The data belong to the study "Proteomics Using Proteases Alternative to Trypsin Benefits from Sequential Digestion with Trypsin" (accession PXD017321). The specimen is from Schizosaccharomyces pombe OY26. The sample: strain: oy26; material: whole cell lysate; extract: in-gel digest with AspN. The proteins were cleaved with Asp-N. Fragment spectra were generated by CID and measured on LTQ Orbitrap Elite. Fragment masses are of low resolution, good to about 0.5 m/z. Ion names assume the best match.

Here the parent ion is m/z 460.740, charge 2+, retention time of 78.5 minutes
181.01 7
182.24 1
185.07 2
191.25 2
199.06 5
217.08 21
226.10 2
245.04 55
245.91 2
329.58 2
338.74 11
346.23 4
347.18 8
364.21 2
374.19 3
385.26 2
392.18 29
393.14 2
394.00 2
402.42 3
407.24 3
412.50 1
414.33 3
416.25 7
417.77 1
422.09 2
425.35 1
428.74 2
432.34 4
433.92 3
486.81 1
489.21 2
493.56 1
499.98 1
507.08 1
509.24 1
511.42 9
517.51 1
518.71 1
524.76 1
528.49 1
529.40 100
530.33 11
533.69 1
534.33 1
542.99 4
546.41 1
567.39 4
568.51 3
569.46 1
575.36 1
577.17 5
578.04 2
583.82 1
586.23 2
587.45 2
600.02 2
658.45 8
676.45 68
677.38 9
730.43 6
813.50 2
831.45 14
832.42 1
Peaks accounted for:
  529.40 y5
  676.45 y6
  245.04 b2
  392.18 b3
  217.08 a2
  831.45 b7
  338.74 y6++
  530.33 y5 M+1
  677.38 y6 M+1
  511.42 y5-H2O
  658.45 y6-H2O
  730.43 b6
  432.34 y4
  414.33 y4-H2O
  374.19 b3-H2O
  813.50 b7-H2O
  364.21 a3
  393.14 b3 M+1
  191.25 y2
  489.21 b4
  832.42 b7 M+1
Suggested sequence: DEFPKLTA
Assignment confidence: 99%
Modified residues: none
Share of listed intensity explained: 78%
From protein: Importin subunit alpha-2 (imp1, O94374)
Position in protein: 77-84
Residues whose order the peaks leave open: D1-E2, K5-L6